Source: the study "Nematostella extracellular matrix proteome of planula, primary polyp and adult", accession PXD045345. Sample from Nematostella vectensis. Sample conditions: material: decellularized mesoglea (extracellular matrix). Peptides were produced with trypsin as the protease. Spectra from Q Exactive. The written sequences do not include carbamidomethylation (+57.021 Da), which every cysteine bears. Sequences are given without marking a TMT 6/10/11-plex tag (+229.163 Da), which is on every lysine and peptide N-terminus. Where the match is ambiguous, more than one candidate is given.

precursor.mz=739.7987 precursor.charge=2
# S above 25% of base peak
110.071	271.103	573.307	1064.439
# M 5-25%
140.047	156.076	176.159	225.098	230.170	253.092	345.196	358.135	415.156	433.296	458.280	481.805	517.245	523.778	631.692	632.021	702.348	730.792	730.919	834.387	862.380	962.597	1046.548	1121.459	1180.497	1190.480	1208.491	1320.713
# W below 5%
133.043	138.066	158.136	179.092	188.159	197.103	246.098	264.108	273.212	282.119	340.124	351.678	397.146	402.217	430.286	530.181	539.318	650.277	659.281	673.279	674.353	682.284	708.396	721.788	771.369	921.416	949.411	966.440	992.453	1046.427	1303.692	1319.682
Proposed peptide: DIDECSDGSHD (secure, 99%)
Modified residues: only the fixed ones
Elemental formula: C54[13C]4H88N15[15N]O27S
Monoisotopic mass: 1477.5830 Da
Precursor mass error: -0.1 ppm
Share of listed intensity explained: 73%
Backbone bonds with an ion: 10 of 10
Measured neutral mass: 1477.583 Da
Fragment ions: 110.07: immonium H, 133.04: immonium C(cam), 197.10: SH-CO internal, 225.10: SH internal, 230.17: cleaved tag, 253.09: y2-H2O, 264.11: GSH-H2O internal, 271.10: y2, 282.12: GSH internal, 340.12: y3-H2O, 345.20: b1, 358.14: y3, 397.15: y4-H2O, 415.16: y4, 430.29: a2, 458.28: b2, 530.18: y5, 573.31: b3, 673.28: b10^2, 674.35: a4, 702.35: b4, 730.79: p-H2O^2, 834.39: a5, 862.38: b5, 921.42: a6, 949.41: b6, 1046.43: b7-H2O, 1064.44: b7, 1121.46: b8, 1180.50: a9, 1190.48: b9-H2O, 1208.49: b9